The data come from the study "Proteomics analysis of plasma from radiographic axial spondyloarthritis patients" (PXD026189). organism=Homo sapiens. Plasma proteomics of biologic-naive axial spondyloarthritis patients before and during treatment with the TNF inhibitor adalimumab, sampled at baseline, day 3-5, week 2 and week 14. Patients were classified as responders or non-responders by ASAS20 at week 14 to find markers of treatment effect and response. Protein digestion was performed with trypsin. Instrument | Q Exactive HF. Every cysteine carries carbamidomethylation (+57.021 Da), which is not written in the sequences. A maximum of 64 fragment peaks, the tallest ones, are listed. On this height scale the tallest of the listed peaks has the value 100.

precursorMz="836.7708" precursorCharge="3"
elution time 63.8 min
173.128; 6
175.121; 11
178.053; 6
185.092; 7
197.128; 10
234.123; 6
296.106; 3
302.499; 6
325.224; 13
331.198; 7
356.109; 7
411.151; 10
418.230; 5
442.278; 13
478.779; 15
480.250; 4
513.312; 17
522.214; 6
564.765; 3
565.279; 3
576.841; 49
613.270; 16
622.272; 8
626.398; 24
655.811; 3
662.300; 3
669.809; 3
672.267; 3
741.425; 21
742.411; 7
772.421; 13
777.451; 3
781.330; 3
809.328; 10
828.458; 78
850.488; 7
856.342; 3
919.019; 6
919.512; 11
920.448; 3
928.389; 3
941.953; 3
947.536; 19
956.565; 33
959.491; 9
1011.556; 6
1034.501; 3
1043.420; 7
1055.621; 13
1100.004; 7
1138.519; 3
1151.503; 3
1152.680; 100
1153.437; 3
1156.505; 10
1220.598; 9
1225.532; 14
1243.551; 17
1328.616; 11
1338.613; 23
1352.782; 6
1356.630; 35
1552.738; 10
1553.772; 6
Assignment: [-17.0265]-QEDMKGHFSISIPVKSDIAPVAR
Conf.: firm
Other contenders: none in contention
Formula: C111H178N30O34S; Calculated mass: 2507.2842 Da; Precursor error: +2.5 ppm; Explained intensity: 78%; Bonds covered: 16 of 22; Protein: Alpha-2-macroglobulin (A2M, P01023); Residues: 517-539; Measured neutral mass: 2507.291 Da; Order not fixed by the main ion series: Q1-D3, M4-K5, F8-S9, P20-A22
Fragment ions: {"y11": 1152.68, "y8": 828.46, "y11^2": 576.84, "b12": 1356.63, "y9": 956.57, "y6": 626.40, "b12-18": 1338.61, "y7": 741.43, "y18^2": 947.54, "b11": 1243.55, "y5": 513.31, "b11-18^2": 613.27, "y9^2": 478.78, "b11-18": 1225.53, "internal PVK": 325.22, "y4": 442.28, "y10": 1055.62, "y1": 175.12, "internal PV": 197.13, "b7": 809.33, "b14": 1552.74, "b10": 1156.51, "b11^2": 622.27, "y16^2": 850.49, "b9": 1043.42, "b3": 356.11, "y13": 1352.78, "y17^2": 919.02, "b9^2": 522.21, "b17^2": 941.95, "b10-18": 1138.52, "b6": 672.27, "a7": 781.33, "b12-18^2": 669.81}